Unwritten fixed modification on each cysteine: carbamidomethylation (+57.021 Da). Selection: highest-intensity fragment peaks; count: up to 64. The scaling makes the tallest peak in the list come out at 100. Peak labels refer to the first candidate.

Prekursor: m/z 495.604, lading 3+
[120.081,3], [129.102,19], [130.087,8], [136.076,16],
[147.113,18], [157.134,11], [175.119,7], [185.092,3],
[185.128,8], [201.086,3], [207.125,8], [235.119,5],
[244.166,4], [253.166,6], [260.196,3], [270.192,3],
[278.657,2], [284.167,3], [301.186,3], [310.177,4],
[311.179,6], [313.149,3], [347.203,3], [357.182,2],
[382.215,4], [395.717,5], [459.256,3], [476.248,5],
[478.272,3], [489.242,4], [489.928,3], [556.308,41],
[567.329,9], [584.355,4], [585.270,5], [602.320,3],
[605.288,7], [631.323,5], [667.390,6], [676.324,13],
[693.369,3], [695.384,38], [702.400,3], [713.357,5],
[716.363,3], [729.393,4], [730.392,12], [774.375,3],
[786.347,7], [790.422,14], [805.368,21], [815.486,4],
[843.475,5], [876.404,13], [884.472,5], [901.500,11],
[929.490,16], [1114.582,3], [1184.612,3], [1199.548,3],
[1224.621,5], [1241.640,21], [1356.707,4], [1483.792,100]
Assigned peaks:
147.113  y1
244.166  y2
301.186  y3
459.256  y5
556.308  y6
278.657  y6^2
693.369  y7
790.422  y8
395.717  y8^2
270.192  b2
567.329  b5
284.167  b5^2
695.384  b6
929.490  b8
1184.612  b11
1241.640  b12
129.102  y1-H2O
130.087  y1-NH3
253.166  b2-NH3
175.119  b3-H2O^2
478.272  b4-H2O
1224.621  b12-NH3
667.390  a6
901.500  a8
489.928  precursor-NH3^3
313.149  internal-PSAG
Putative peptide: LRPEAQPHPSAGPK, near certain
PTMs: none; Monoisotopic mass: 1483.7896 Da; Intensity explained: 45%; From protein: Tight junction protein 1 (TJP1, Q07157); Protein's organism: Homo sapiens; Residues whose order the peaks leave open: L1-R2, P3-A5, S10-A11

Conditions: Taxonomy: Homo sapiens. Experimental condition: material: laser-microdissected glomeruli (FFPE kidney biopsy). The protease here was trypsin.